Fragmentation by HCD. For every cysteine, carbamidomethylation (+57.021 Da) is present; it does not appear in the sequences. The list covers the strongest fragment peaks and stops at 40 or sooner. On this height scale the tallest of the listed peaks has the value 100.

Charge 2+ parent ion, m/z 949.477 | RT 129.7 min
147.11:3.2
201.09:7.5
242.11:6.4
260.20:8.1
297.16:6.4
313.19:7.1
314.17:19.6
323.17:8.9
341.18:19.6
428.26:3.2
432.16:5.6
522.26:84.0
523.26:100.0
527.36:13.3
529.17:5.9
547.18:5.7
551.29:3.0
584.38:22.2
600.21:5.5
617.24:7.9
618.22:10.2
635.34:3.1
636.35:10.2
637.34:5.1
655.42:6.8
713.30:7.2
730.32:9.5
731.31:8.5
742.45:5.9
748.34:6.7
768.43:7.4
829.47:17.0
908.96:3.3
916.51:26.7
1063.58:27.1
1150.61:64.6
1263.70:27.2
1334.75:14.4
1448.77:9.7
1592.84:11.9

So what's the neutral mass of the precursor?
1896.939 Da, calculated as (m/z − 1.00728) × 2.

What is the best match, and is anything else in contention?
GTM[+15.9949]GSNALSFSSSAGPGLLK (confident, 99%)

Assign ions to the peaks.
147.11	y1
260.20	y2
527.36	y5
584.38	y6
655.42	y7
742.45	y8
829.47	y9
916.51	y10
1063.58	y11
1150.61	y12
1263.70	y13
1334.75	y14
1448.77	y15
1592.84	y17
748.34	b8
242.11	b3-CH4SO
432.16	b5-H2O
547.18	b6-NH3
617.24	b7-H2O
618.22	b7-NH3
730.32	b8-H2O
731.31	b8-NH3

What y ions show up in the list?
y1, y2, y5, y6, y7, y8, y9, y10, y11, y12, y13, y14, y15 and y17.

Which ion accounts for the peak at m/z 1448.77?
m/z 1448.77 is identified as y15, representing the last 15 residues (NALSFSSSAGPGLLK), charge 1+.

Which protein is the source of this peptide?
Keratin, type II cytoskeletal 7 (KRT7, P08729), residues 434 to 453.